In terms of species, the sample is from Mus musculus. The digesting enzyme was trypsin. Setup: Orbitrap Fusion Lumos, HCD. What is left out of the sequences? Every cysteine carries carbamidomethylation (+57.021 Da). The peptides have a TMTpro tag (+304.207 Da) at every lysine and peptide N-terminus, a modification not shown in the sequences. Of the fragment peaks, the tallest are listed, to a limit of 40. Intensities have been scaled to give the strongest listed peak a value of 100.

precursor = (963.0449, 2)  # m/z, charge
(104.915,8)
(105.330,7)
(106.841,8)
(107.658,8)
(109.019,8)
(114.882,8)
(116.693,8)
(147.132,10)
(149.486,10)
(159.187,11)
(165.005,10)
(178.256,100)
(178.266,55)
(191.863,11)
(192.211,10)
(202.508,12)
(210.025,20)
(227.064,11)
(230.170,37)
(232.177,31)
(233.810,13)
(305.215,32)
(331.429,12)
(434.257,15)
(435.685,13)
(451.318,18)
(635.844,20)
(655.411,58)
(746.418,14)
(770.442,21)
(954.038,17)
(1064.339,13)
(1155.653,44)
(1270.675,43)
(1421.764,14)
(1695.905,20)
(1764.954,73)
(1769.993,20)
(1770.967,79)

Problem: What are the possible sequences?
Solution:
1. ESSKDDFGK (prob. 0.95)

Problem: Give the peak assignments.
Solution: 305.215 -> whole tag, 434.257 -> b1, 451.318 -> y1, 635.844 -> b6^2+, 655.411 -> y3, 746.418 -> y8^2+, 770.442 -> y4, 954.038 -> p-H2O^2+, 1155.653 -> b5, 1270.675 -> b6

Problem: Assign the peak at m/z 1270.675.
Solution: m/z 1270.675 is labelled b6, which refers to the first 6 residues (ESSKDD), charge 1+.

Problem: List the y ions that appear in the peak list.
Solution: y1, y3, y4 and y8.

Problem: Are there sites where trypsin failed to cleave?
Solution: Yes, 1; the enzyme did not cut after K4.